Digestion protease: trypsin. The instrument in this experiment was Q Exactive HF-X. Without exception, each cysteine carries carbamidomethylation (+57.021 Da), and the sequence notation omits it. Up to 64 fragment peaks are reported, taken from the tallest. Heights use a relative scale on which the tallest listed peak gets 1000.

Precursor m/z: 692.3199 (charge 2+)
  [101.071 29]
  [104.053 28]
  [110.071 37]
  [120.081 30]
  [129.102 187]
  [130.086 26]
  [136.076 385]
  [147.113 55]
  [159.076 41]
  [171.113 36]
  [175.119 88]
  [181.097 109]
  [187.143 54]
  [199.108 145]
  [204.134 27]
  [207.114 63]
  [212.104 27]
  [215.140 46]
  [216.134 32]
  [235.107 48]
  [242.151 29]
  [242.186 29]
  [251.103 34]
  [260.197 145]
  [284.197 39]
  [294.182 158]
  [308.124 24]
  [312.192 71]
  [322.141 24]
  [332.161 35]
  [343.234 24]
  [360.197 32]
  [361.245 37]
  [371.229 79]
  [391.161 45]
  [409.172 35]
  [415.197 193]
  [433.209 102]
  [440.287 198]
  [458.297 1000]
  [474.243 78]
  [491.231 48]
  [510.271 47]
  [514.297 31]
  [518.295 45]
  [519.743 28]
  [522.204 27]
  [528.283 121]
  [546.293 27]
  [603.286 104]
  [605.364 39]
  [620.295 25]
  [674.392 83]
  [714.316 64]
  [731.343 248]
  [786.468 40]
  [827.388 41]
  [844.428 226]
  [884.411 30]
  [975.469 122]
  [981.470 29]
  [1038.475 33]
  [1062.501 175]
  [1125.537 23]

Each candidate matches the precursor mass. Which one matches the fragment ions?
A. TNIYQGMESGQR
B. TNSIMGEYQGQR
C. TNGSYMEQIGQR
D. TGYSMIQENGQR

D, that is, TGYSMIQENGQR. Matched b and y ions by option: 3 for A, 2 for B, 2 for C and 11 for D.

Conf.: firm, 99%
What each peak is: 101.071 = immonium Q, 104.053 = immonium M, 136.076 = immonium Y, 159.076 = b2, 175.119 = y1, 308.124 = internal GYS, 322.141 = b3, 360.197 = y3, 391.161 = b4-H2O, 409.172 = b4, 474.243 = y4, 522.204 = b5-H2O, 603.286 = y5, 714.316 = y6-NH3, 731.343 = y6, 844.428 = y7, 975.469 = y8, 1062.501 = y9